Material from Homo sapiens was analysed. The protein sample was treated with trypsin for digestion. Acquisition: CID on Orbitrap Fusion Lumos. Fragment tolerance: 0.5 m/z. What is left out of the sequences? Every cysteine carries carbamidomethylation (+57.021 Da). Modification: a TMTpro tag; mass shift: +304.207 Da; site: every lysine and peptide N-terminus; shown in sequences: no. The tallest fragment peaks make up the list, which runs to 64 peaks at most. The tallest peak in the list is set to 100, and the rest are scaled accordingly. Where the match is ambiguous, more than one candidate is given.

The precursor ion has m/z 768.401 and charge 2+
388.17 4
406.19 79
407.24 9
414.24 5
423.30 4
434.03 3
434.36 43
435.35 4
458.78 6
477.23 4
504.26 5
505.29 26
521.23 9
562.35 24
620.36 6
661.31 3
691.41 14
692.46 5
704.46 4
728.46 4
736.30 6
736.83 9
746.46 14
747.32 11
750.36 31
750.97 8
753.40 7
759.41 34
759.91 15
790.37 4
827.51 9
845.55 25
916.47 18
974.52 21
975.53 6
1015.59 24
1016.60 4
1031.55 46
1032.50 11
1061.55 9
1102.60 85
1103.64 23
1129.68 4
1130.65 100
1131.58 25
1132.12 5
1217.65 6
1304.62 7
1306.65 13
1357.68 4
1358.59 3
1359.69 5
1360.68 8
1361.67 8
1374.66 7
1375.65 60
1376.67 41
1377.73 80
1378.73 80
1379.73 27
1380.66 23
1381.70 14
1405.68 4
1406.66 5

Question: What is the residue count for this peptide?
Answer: The peptide has 13 residues.

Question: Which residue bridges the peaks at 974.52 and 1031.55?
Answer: Delta = 57.03; match: glycine (G) (residue mass 57.02).

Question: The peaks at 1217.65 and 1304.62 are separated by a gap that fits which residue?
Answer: With a residue mass of 87.03, serine (S) matches the gap of 86.97.

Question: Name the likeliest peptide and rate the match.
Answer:
1) EAGPSVAVDSSGR, probability 99%

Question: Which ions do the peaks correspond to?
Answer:
y4-H2O: 388.17
y4: 406.19
y4 13C: 407.24
b1: 434.36
b1 13C: 435.35
a2: 477.23
y5-NH3: 504.26
b2: 505.29
y5: 521.23
b3: 562.35
y6: 620.36
y7: 691.41
y7 13C: 692.46
b5-H2O: 728.46
b5: 746.46
p-H2O++: 759.41
y8: 790.37
b6-H2O: 827.51
b6: 845.55
b7: 916.47
y10: 974.52
y10 13C: 975.53
b8: 1015.59
b8 13C: 1016.60
y11: 1031.55
y11 13C: 1032.50
y12: 1102.60
y12 13C: 1103.64
b9: 1130.65
b9 13C: 1131.58
b10: 1217.65
b11: 1304.62
b12: 1361.67